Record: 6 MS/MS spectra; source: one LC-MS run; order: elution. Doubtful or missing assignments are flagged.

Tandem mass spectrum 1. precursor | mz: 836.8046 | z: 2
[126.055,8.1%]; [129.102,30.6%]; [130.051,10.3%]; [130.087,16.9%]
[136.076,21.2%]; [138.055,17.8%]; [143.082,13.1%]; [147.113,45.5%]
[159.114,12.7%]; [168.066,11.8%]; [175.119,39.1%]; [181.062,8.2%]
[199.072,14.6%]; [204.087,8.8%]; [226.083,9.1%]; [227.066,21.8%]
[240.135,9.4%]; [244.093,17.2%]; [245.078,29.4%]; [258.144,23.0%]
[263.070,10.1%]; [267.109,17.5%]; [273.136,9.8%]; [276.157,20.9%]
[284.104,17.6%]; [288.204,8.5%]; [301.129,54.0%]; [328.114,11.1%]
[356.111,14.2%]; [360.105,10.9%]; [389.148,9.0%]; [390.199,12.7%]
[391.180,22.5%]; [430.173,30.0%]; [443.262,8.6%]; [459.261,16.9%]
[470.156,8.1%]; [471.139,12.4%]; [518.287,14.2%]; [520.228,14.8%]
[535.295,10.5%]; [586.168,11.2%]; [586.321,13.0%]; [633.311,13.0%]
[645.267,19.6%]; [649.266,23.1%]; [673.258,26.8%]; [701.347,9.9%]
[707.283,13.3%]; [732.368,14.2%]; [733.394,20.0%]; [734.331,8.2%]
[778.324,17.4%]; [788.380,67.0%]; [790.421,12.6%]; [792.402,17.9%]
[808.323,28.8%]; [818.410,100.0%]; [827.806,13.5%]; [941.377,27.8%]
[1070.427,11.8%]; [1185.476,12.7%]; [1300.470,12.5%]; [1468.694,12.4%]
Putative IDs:
#1 QDEDDEYEEEDEK (0.99)
From protein: Pinin/SDK/MemA protein domain-containing protein (pnn-1, Q95ZQ5) | Residues: 312-324 | Protein's organism: Caenorhabditis elegans
Peaks accounted for:
[126.055,8.1%] ?; [129.102,30.6%] y1-H2O+; [130.051,10.3%] ?; [130.087,16.9%] y1-NH3+
[136.076,21.2%] Imm-Y; [138.055,17.8%] ?; [143.082,13.1%] ?; [147.113,45.5%] y1+
[159.114,12.7%] ?; [168.066,11.8%] ?; [175.119,39.1%] ?; [181.062,8.2%] ?
[199.072,14.6%] ?; [204.087,8.8%] ?; [226.083,9.1%] b2-H2O+; [227.066,21.8%] b2-NH3+
[240.135,9.4%] ?; [244.093,17.2%] b2+; [245.078,29.4%] ?; [258.144,23.0%] y2-H2O+
[263.070,10.1%] ?; [267.109,17.5%] ?; [273.136,9.8%] ?; [276.157,20.9%] y2+
[284.104,17.6%] ?; [288.204,8.5%] ?; [301.129,54.0%] ?; [328.114,11.1%] ?
[356.111,14.2%] b3-NH3+; [360.105,10.9%] internal DED; [389.148,9.0%] ?; [390.199,12.7%] ?
[391.180,22.5%] y3+; [430.173,30.0%] ?; [443.262,8.6%] ?; [459.261,16.9%] ?
[470.156,8.1%] b4-H2O+; [471.139,12.4%] b4-NH3+; [518.287,14.2%] ?; [520.228,14.8%] y4+
[535.295,10.5%] ?; [586.168,11.2%] b5-NH3+; [586.321,13.0%] ?; [633.311,13.0%] ?
[645.267,19.6%] ?; [649.266,23.1%] y5+; [673.258,26.8%] ?; [701.347,9.9%] ?
[707.283,13.3%] ?; [732.368,14.2%] ?; [733.394,20.0%] ?; [734.331,8.2%] ?
[778.324,17.4%] y6+; [788.380,67.0%] ?; [790.421,12.6%] ?; [792.402,17.9%] ?
[808.323,28.8%] ?; [818.410,100.0%] ?; [827.806,13.5%] p-H2O++; [941.377,27.8%] y7+
[1070.427,11.8%] y8+; [1185.476,12.7%] ?; [1300.470,12.5%] y10+; [1468.694,12.4%] ?

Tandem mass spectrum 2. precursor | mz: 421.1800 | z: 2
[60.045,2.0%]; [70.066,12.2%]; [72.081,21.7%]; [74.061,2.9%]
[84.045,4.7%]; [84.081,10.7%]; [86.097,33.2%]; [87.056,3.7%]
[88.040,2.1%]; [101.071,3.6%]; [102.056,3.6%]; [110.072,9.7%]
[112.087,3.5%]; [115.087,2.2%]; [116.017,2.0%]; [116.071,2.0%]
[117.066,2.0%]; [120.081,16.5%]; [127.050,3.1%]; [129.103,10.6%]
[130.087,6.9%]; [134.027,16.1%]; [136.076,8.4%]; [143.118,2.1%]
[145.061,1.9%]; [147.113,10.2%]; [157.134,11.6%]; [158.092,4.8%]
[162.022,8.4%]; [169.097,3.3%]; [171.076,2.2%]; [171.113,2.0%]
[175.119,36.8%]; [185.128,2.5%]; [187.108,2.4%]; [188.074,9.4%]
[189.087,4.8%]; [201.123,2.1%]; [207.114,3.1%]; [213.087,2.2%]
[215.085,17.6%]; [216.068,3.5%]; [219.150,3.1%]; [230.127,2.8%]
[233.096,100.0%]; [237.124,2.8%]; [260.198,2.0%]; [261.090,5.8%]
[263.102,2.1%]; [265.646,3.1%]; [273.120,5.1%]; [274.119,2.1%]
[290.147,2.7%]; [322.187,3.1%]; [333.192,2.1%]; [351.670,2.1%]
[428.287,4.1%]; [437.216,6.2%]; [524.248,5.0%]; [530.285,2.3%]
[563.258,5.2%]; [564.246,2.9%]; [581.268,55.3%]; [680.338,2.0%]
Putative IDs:
#1 [Acetyl]-MSGSFDR (0.90)
From protein: Homeobox protein DLX-3 (DLX3, O60479) | Residues: 1-7 | Protein's organism: Homo sapiens
Peaks accounted for:
[60.045,2.0%] Imm-S; [70.066,12.2%] ?; [72.081,21.7%] ?; [74.061,2.9%] ?
[84.045,4.7%] ?; [84.081,10.7%] ?; [86.097,33.2%] ?; [87.056,3.7%] ?
[88.040,2.1%] Imm-D; [101.071,3.6%] ?; [102.056,3.6%] ?; [110.072,9.7%] ?
[112.087,3.5%] Imm-R-NH3; [115.087,2.2%] ?; [116.017,2.0%] ?; [116.071,2.0%] ?
[117.066,2.0%] internal SG-CO; [120.081,16.5%] Imm-F; [127.050,3.1%] internal SG-H2O; [129.103,10.6%] ?
[130.087,6.9%] ?; [134.027,16.1%] ?; [136.076,8.4%] ?; [143.118,2.1%] ?
[145.061,1.9%] internal SG; [147.113,10.2%] ?; [157.134,11.6%] ?; [158.092,4.8%] y1-NH3+
[162.022,8.4%] ?; [169.097,3.3%] ?; [171.076,2.2%] ?; [171.113,2.0%] ?
[175.119,36.8%] y1+; [185.128,2.5%] ?; [187.108,2.4%] ?; [188.074,9.4%] ?
[189.087,4.8%] ?; [201.123,2.1%] ?; [207.114,3.1%] ?; [213.087,2.2%] ?
[215.085,17.6%] ?; [216.068,3.5%] ?; [219.150,3.1%] ?; [230.127,2.8%] ?
[233.096,100.0%] a2+; [237.124,2.8%] ?; [260.198,2.0%] ?; [261.090,5.8%] b2+
[263.102,2.1%] internal FD; [265.646,3.1%] ?; [273.120,5.1%] y2-NH3+; [274.119,2.1%] ?
[290.147,2.7%] y2+; [322.187,3.1%] ?; [333.192,2.1%] ?; [351.670,2.1%] ?
[428.287,4.1%] ?; [437.216,6.2%] y3+; [524.248,5.0%] y4+; [530.285,2.3%] ?
[563.258,5.2%] y5-H2O+; [564.246,2.9%] y5-NH3+; [581.268,55.3%] y5+; [680.338,2.0%] ?

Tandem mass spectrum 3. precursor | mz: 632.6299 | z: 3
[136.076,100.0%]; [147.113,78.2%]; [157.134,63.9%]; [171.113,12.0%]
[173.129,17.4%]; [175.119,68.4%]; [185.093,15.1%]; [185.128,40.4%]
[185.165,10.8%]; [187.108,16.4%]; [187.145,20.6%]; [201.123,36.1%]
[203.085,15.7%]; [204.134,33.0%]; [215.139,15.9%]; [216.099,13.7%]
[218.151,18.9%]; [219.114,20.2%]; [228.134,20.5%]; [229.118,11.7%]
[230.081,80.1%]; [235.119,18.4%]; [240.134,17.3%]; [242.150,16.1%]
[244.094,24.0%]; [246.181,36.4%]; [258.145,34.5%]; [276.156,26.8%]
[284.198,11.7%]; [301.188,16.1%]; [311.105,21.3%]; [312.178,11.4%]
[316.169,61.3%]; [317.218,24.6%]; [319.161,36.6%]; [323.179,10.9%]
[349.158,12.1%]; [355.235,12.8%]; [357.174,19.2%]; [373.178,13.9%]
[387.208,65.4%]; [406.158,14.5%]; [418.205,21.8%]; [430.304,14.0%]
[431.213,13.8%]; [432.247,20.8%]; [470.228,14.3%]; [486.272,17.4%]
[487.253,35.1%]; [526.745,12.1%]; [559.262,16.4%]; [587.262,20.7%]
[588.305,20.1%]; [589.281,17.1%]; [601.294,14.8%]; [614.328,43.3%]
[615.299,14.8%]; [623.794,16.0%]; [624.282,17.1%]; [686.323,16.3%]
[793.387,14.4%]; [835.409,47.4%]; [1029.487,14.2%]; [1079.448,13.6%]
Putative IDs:
#1 YM[Oxidation]TLNEVGHPHNPNEK (0.99)
From protein: Decapping nuclease (eol-1, A5JYX9) | Residues: 141-156 | Protein's organism: Caenorhabditis elegans
Peaks accounted for:
[136.076,100.0%] Imm-Y; [147.113,78.2%] y1+; [157.134,63.9%] ?; [171.113,12.0%] ?
[173.129,17.4%] ?; [175.119,68.4%] ?; [185.093,15.1%] ?; [185.128,40.4%] ?
[185.165,10.8%] ?; [187.108,16.4%] ?; [187.145,20.6%] ?; [201.123,36.1%] ?
[203.085,15.7%] ?; [204.134,33.0%] ?; [215.139,15.9%] ?; [216.099,13.7%] ?
[218.151,18.9%] ?; [219.114,20.2%] ?; [228.134,20.5%] ?; [229.118,11.7%] ?
[230.081,80.1%] ?; [235.119,18.4%] ?; [240.134,17.3%] ?; [242.150,16.1%] ?
[244.094,24.0%] ?; [246.181,36.4%] ?; [258.145,34.5%] y2-H2O+; [276.156,26.8%] y2+
[284.198,11.7%] ?; [301.188,16.1%] ?; [311.105,21.3%] b2+; [312.178,11.4%] ?
[316.169,61.3%] ?; [317.218,24.6%] ?; [319.161,36.6%] ?; [323.179,10.9%] ?
[349.158,12.1%] ?; [355.235,12.8%] ?; [357.174,19.2%] ?; [373.178,13.9%] y3-NH3+
[387.208,65.4%] ?; [406.158,14.5%] ?; [418.205,21.8%] y7++; [430.304,14.0%] ?
[431.213,13.8%] ?; [432.247,20.8%] ?; [470.228,14.3%] y4-NH3+; [486.272,17.4%] ?
[487.253,35.1%] y4+; [526.745,12.1%] ?; [559.262,16.4%] ?; [587.262,20.7%] ?
[588.305,20.1%] ?; [589.281,17.1%] ?; [601.294,14.8%] y5+; [614.328,43.3%] ?
[615.299,14.8%] ?; [623.794,16.0%] ?; [624.282,17.1%] ?; [686.323,16.3%] y12++
[793.387,14.4%] y14++; [835.409,47.4%] y7+; [1029.487,14.2%] y9+; [1079.448,13.6%] ?

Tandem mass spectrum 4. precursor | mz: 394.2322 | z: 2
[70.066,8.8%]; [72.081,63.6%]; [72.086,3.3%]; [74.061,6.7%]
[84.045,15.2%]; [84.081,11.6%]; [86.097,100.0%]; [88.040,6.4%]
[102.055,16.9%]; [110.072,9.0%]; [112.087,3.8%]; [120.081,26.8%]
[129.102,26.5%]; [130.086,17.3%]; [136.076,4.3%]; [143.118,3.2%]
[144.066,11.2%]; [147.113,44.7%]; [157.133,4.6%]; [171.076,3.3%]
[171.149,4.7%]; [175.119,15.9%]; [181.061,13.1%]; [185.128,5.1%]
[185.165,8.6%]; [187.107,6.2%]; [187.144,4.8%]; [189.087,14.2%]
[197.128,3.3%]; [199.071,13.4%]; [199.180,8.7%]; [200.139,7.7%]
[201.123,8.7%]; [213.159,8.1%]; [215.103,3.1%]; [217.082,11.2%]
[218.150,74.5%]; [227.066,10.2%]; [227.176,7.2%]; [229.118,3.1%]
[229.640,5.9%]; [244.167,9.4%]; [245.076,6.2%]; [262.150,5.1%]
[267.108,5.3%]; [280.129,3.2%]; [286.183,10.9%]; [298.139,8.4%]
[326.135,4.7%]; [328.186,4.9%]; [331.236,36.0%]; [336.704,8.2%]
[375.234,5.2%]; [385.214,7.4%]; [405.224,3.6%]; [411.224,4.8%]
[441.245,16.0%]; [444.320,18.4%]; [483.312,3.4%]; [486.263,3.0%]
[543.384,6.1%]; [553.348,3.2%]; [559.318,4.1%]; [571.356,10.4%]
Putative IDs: unassigned

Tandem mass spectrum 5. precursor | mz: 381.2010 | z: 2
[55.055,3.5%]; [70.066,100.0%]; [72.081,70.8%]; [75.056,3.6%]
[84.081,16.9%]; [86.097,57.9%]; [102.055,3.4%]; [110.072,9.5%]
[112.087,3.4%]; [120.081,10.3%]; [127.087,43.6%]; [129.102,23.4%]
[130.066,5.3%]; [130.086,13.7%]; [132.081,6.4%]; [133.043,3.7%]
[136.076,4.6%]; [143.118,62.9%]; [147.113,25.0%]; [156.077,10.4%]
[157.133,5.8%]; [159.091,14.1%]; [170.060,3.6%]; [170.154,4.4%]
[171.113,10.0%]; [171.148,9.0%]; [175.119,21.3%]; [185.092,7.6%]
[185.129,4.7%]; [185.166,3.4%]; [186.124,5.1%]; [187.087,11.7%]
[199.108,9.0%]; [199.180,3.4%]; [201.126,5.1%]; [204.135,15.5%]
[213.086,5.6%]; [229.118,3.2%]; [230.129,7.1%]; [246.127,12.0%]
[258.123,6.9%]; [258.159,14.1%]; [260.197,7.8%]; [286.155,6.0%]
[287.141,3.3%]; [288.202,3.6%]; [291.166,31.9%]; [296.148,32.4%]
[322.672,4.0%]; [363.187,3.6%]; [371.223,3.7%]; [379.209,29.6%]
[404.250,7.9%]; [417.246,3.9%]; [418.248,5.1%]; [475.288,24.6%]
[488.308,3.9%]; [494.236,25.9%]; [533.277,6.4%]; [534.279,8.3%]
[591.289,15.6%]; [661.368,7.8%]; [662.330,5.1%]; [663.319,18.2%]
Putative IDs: unidentified

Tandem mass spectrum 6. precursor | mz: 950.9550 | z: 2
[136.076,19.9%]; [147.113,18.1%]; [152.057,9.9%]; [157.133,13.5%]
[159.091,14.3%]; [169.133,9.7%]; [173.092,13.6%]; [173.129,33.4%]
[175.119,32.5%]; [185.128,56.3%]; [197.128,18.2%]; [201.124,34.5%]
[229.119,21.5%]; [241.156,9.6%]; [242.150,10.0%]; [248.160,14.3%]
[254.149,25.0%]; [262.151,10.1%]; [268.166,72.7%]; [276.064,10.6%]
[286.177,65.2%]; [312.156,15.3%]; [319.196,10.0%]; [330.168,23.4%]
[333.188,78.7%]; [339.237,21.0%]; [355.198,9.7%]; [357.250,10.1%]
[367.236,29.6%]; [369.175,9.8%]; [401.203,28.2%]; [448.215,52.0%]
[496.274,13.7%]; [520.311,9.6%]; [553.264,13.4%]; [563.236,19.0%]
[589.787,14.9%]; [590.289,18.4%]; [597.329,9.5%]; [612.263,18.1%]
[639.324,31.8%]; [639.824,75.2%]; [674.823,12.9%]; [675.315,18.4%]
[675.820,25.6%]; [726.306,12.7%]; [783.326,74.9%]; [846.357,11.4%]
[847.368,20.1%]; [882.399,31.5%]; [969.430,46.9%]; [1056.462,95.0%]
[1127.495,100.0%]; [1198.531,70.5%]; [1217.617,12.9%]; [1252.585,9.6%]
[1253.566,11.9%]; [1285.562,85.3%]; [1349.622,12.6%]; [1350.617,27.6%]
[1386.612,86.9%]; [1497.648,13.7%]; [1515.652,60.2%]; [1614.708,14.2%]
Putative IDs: no peptide assigned

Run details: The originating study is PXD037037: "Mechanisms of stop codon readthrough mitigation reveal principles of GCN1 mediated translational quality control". The study covers Caenorhabditis elegans and Homo sapiens. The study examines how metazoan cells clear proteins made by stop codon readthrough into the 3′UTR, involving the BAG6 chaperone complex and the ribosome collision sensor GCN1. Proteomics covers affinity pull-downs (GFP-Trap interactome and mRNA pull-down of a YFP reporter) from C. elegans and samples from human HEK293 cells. The proteins underwent trypsin digestion. Fragmentation: HCD; instrument: Q Exactive HF.